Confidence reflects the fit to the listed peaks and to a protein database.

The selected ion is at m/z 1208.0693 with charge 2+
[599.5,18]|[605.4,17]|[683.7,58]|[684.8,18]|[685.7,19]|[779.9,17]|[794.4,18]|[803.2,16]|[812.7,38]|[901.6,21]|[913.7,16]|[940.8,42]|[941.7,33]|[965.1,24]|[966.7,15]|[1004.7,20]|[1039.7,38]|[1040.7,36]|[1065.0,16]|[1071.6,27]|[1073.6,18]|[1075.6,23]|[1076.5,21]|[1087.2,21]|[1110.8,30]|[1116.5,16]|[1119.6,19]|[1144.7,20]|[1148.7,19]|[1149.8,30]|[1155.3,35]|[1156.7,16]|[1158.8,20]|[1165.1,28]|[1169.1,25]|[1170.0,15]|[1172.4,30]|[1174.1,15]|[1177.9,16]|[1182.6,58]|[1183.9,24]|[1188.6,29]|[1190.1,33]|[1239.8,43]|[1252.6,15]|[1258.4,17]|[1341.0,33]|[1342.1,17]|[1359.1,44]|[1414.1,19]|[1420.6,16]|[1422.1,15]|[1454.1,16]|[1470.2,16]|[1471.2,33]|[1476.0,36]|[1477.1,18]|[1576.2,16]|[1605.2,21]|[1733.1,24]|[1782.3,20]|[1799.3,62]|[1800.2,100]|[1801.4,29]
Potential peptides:
#1 TEEQEPTMETAEVEQPALGTPK, probability 0.90
Calculated monoisotopic mass: 2414.1159 Da | Precursor error: +3.4 ppm | Matched intensity: 30% | Bonds covered: 8 of 21 | Protein match: Uncharacterized protein (SELMODRAFT_443333, D8S0I6) | Protein positions: 976-997 | Taxon: Selaginella moellendorffii | Neutral mass: 2414.124 Da
Fragment annotation:
[599.5,18] b5-H2O|[605.4,17] none|[683.7,58] y7|[684.8,18] y7 13C|[685.7,19] none|[779.9,17] none|[794.4,18] none|[803.2,16] none|[812.7,38] none|[901.6,21] none|[913.7,16] none|[940.8,42] y9|[941.7,33] none|[965.1,24] none|[966.7,15] none|[1004.7,20] none|[1039.7,38] y10|[1040.7,36] none|[1065.0,16] none|[1071.6,27] none|[1073.6,18] none|[1075.6,23] b9|[1076.5,21] none|[1087.2,21] none|[1110.8,30] none|[1116.5,16] none|[1119.6,19] none|[1144.7,20] none|[1148.7,19] none|[1149.8,30] none|[1155.3,35] none|[1156.7,16] none|[1158.8,20] b10-H2O|[1165.1,28] none|[1169.1,25] y11|[1170.0,15] y11 13C|[1172.4,30] none|[1174.1,15] none|[1177.9,16] none|[1182.6,58] none|[1183.9,24] none|[1188.6,29] none|[1190.1,33] none|[1239.8,43] y12|[1252.6,15] none|[1258.4,17] none|[1341.0,33] y13|[1342.1,17] y13 13C|[1359.1,44] none|[1414.1,19] none|[1420.6,16] none|[1422.1,15] none|[1454.1,16] none|[1470.2,16] y14|[1471.2,33] none|[1476.0,36] b13|[1477.1,18] b13 13C|[1576.2,16] none|[1605.2,21] none|[1733.1,24] b15|[1782.3,20] none|[1799.3,62] y17|[1800.2,100] none|[1801.4,29] none

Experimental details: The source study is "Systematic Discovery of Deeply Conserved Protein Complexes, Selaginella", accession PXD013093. The sample material stems from Selaginella moellendorffii. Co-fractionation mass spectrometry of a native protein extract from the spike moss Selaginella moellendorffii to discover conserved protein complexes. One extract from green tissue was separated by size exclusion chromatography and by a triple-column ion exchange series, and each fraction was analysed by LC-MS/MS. The sample: run type: fraction series; material: green tissue; extract: native protein extract, size exclusion chromatography; fraction: SEC fraction 03. Proteins were digested with trypsin. The spectra were recorded on Orbitrap Fusion Lumos. Fragment m/z values are accurate only to about 0.5.